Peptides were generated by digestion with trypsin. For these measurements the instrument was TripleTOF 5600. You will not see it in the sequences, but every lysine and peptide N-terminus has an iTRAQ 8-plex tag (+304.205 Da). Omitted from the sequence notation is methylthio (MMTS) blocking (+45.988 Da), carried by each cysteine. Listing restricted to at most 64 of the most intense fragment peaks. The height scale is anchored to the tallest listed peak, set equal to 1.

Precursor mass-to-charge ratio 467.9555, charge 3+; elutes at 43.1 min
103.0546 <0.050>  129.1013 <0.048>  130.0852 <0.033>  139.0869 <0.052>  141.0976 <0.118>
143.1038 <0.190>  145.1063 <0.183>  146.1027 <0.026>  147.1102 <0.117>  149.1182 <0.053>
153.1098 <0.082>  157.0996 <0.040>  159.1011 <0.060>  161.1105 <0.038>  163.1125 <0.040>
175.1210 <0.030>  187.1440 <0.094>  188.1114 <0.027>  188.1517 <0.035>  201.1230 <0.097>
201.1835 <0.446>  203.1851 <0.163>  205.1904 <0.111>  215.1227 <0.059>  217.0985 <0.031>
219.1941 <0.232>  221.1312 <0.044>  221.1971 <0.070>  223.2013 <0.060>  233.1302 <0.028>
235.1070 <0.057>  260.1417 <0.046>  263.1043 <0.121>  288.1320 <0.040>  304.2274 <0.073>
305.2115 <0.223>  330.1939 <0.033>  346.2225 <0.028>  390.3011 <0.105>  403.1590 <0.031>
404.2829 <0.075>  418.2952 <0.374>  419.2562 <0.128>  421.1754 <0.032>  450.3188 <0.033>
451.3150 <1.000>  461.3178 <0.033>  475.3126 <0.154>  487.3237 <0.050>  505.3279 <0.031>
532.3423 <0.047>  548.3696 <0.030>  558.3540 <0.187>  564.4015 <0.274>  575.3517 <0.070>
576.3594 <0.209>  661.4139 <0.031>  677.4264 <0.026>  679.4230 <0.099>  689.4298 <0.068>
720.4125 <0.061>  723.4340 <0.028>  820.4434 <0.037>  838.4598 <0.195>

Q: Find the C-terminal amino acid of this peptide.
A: That is lysine (K).

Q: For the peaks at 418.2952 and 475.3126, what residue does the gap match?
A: Subtraction gives 57.0174, which matches the residue mass of glycine (G) (57.0215).

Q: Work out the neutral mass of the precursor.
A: With 1.00728 as the proton mass, (m/z − 1.00728) × 3 = 1400.845 Da.

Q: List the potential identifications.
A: IGTFDLK
Est. probability: 0.99

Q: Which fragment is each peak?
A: [(305.2115, "cleaved tag"), (390.3011, "a1"), (418.2952, "b1"), (451.3150, "y1"), (475.3126, "b2"), (548.3696, "a3"), (558.3540, "b3-H2O"), (564.4015, "y2"), (576.3594, "b3"), (661.4139, "y3-H2O"), (679.4230, "y3"), (723.4340, "b4"), (820.4434, "b5-H2O"), (838.4598, "b5")]

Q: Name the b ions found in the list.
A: b1, b2, b3, b4 and b5.